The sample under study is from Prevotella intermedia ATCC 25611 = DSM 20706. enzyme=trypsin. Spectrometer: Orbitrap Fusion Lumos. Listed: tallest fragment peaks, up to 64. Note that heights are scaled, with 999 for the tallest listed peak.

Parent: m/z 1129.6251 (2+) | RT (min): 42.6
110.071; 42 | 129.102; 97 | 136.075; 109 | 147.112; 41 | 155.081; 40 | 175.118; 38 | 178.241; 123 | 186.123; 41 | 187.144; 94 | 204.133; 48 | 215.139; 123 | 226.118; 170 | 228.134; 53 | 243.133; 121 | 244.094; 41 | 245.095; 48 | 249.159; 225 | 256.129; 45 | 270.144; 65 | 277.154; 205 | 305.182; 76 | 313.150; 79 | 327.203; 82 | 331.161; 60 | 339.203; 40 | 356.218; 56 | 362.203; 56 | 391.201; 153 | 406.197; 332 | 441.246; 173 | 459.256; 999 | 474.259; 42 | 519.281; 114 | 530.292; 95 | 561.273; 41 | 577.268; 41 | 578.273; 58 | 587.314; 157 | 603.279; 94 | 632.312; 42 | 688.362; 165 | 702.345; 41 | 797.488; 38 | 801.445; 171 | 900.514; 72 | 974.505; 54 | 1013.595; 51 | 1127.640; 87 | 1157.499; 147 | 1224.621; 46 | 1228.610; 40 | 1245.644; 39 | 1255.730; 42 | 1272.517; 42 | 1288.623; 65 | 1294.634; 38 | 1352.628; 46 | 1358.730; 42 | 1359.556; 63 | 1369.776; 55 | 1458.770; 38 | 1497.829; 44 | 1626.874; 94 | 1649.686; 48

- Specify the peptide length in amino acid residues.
  21 residues in total.

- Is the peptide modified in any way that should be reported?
  Negative.

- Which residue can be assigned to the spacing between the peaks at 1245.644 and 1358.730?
  They sit 113.086 apart, and that matches leucine or isoleucine (L/I) (residue mass 113.084).

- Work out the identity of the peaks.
  147.112 y1 +K, 204.133 y2 +G, 305.182 y3 +T, 362.203 y4 +G, 459.256 y5 +P, 530.292 y6 +A, 587.314 y7 +G, 688.362 y8 +T, 801.445 y9 +L, 900.514 y10 +V, 1013.595 y11 +L, 1127.640 y12 +N, 1255.730 y13 +K, 1369.776 y14 +N, 1497.829 y15 +Q, 1626.874 y16 +E, 277.154 b2 +YI, 406.197 b3 +E, 519.281 b4 +L, 1245.644 b10, 1358.730 b11 +L, 129.102 y1-H2O, 186.123 y2-H2O, 441.246 y5-H2O, 1228.610 b10-NH3, 249.159 a2, 155.081 internal-PG, 187.144 internal-LT-CO, 215.139 internal-LT, 226.118 internal-GAP, 228.134 internal-NL, 243.133 internal-IE, 256.129 internal-PGT, 313.150 internal-PGTG, 327.203 internal-NLV, 356.218 internal-IEL, 136.075 Y immonium

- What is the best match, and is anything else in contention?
  YIELLEQNKNLVLTGAPGTGK (99%)

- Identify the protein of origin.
  AAA family ATPase (D2S45_03065, A0A3R7XM75), residues 206 to 226; it is shared, with other genes numbering 7.

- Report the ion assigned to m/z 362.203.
  The peak at m/z 362.203 is y4: the last 4 residues (GTGK), charge 1+.

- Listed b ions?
  b2, b3, b4, b10 and b11.